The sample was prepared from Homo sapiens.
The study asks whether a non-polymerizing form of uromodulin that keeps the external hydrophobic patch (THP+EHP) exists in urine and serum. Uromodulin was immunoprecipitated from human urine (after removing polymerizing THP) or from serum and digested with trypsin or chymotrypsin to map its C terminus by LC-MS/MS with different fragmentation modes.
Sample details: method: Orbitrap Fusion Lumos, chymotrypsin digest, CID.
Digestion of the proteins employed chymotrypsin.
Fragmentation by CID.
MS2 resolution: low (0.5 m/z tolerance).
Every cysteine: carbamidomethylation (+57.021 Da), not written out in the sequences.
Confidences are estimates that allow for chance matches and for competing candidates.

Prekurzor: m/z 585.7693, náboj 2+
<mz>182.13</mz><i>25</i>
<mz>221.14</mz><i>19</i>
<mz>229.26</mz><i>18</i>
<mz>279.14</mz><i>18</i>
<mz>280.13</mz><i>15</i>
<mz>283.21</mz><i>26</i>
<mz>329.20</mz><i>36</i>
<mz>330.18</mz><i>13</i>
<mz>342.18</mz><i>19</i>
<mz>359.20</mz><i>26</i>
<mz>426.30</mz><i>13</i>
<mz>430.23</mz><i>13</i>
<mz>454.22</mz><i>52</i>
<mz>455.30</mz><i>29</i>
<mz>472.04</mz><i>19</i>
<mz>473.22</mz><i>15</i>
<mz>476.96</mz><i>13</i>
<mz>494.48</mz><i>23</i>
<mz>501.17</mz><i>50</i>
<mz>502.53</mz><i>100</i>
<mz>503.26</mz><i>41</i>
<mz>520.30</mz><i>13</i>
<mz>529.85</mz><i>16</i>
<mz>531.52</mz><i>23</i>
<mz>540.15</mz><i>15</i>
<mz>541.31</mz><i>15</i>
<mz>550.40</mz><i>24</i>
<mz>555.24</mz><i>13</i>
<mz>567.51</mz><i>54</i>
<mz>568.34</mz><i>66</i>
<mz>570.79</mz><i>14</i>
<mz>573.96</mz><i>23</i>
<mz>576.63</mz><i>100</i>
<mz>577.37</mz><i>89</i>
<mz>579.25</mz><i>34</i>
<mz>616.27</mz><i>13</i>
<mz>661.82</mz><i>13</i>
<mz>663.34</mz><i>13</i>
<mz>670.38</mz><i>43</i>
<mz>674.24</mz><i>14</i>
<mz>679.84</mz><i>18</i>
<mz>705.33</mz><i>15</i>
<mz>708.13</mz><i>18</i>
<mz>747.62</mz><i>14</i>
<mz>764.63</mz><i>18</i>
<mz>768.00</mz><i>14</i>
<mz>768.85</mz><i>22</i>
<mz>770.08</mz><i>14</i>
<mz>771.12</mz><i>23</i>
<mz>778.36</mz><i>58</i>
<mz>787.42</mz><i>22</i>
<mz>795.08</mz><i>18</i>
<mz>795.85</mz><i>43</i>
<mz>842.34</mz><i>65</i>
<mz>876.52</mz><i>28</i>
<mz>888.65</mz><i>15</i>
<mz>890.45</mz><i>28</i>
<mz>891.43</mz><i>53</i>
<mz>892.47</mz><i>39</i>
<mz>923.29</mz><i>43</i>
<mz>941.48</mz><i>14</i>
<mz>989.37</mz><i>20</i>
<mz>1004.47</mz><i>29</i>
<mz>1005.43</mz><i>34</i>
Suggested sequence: SLQPEDFATY - very high, 99%
Modifications: none
Chemical formula: C53H75N11O19
Theoretical neutral mass: 1169.5241 Da
Intensity explained: 22%
Cleavages seen: 6 of 9
Precursor neutral mass: 1169.524 Da
Marked peaks:
y1	182.13
y2	283.21
y4	501.17
y5	616.27
y7	842.34
b3	329.20
b4	426.30
b5	555.24
b6	670.38
b9	989.37
precursor-H2O^2	576.63